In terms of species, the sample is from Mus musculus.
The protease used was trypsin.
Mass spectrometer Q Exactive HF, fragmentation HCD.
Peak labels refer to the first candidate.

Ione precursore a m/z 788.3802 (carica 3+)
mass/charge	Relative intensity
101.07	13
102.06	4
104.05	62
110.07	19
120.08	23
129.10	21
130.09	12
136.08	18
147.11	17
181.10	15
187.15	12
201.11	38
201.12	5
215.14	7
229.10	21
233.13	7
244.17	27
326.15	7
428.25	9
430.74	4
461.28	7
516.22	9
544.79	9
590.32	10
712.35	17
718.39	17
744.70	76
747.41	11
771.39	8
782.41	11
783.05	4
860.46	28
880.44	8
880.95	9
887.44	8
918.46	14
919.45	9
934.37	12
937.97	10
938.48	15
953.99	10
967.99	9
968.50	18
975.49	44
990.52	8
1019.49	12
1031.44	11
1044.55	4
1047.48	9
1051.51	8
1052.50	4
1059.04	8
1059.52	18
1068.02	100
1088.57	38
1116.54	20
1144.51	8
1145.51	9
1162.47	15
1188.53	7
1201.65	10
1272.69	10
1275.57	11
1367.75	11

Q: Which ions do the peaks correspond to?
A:
- y(1) +K, 147.11
- y(4) +ARS, 461.28
- y(5) +E, 590.32
- y(6) +Q, 718.39
- y(8) +AA, 860.46
- y(8)++, 430.74
- y(9) +D, 975.49
- y(10) +I, 1088.57
- y(10)++, 544.79
- y(11) +I, 1201.65
- y(12) +A, 1272.69
- y(16)++, 880.44
- y(17)++ +D, 937.97
- y(18)++ +Y, 1019.49
- y(19)++ +P, 1068.02
- y(19)+++, 712.35
- y(20)++ +P, 1116.54
- y(20)+++, 744.70
- b(2) +MP, 229.10
- b(3) +P, 326.15
- b(10), 1162.47
- b(11) +I, 1275.57
- y(1)-H2O, 129.10
- y(1)-NH3, 130.09
- y(19)-NH3++, 1059.52
- a(2), 201.11
- immonium Q, 101.07
- immonium E, 102.06
- immonium M, 104.05
- immonium Y, 136.08
- y(17)++ M+1, 938.48

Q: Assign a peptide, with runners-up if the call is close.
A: MPPYDEETQAIIDAAQEARSK [firm, 99%]